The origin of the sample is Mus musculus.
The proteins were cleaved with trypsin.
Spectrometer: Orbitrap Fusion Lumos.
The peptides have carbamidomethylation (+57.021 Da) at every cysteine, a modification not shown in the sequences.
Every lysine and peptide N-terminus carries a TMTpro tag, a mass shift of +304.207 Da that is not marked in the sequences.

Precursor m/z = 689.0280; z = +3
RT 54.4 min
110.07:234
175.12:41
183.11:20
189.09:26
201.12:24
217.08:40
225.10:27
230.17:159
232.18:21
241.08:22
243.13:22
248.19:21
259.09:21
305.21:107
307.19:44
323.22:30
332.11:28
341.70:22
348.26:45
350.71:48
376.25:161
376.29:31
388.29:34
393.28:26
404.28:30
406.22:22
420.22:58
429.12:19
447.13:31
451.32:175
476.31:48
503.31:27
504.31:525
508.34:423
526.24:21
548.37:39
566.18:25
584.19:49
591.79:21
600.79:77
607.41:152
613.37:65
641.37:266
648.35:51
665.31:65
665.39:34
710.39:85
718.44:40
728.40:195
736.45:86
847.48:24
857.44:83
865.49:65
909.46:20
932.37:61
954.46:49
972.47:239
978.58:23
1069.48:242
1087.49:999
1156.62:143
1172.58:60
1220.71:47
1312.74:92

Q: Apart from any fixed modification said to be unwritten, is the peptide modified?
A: No.

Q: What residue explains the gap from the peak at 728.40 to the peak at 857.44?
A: Peak-to-peak difference 129.04; matches glutamate (E), residue mass 129.04.

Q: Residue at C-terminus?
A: Lysine (K)

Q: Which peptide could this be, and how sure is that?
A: AQHSEDDLEEVGK
ID confidence: confident

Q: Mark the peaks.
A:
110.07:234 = imm(H)
175.12:41 = ?
183.11:20 = ?
189.09:26 = int. SE-28
201.12:24 = ?
217.08:40 = int. SE
225.10:27 = int. HS
230.17:159 = ?
232.18:21 = ?
241.08:22 = int. EE-18
243.13:22 = int. LE
248.19:21 = ?
259.09:21 = int. EE
305.21:107 = intact tag
307.19:44 = ?
323.22:30 = ?
332.11:28 = int. SED
341.70:22 = ?
348.26:45 = a1
350.71:48 = ?
376.25:161 = b1
376.29:31 = ?
388.29:34 = ?
393.28:26 = ?
404.28:30 = ?
406.22:22 = ?
420.22:58 = b5-18^2
429.12:19 = ?
447.13:31 = int. SEDD
451.32:175 = y1
476.31:48 = a2
503.31:27 = ?
504.31:525 = b2
508.34:423 = y2
526.24:21 = ?
548.37:39 = ?
566.18:25 = ?
584.19:49 = ?
591.79:21 = b8-18^2
600.79:77 = b8^2
607.41:152 = y3
613.37:65 = a3
641.37:266 = b3
648.35:51 = ?
665.31:65 = b9^2
665.39:34 = ?
710.39:85 = b4-18
718.44:40 = y4-18
728.40:195 = b4
736.45:86 = y4
847.48:24 = y5-18
857.44:83 = b5
865.49:65 = y5
909.46:20 = ?
932.37:61 = ?
954.46:49 = b6-18
972.47:239 = b6
978.58:23 = y6
1069.48:242 = b7-18
1087.49:999 = b7
1156.62:143 = ?
1172.58:60 = ?
1220.71:47 = ?
1312.74:92 = ?

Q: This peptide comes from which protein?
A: HEAT repeat-containing protein 1 (Heatr1, G3X9B1), residues 1878 to 1890.